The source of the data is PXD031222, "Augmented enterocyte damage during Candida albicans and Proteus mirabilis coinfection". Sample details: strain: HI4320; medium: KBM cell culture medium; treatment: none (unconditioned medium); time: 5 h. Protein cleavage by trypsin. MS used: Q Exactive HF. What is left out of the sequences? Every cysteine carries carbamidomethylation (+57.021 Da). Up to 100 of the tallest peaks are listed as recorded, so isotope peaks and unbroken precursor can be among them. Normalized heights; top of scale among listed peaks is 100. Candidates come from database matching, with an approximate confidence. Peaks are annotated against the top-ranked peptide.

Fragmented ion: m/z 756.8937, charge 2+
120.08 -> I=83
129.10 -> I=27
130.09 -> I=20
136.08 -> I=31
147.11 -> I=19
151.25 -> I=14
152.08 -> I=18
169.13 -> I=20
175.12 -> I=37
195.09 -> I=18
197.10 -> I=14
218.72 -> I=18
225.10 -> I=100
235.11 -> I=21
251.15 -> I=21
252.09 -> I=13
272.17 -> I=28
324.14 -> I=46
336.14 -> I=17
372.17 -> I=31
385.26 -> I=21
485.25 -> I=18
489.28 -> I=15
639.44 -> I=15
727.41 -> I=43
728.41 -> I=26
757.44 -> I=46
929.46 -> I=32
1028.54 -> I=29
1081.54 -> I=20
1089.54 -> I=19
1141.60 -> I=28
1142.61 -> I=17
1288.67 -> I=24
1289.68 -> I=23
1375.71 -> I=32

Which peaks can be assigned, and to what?
120.08 (Imm-F), 175.12 (y1), 197.10 (a2), 225.10 (b2), 235.11 (int SF), 272.17 (y2), 372.17 (b3), 385.26 (y3), 485.25 (b4), 727.41 (y6), 728.41 (y6 iso1), 929.46 (y8), 1028.54 (y9), 1141.60 (y10), 1142.61 (y10 iso1), 1288.67 (y11), 1289.68 (y11 iso1), 1375.71 (y12)

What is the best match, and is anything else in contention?
HSFLVSDVNELPR (99%)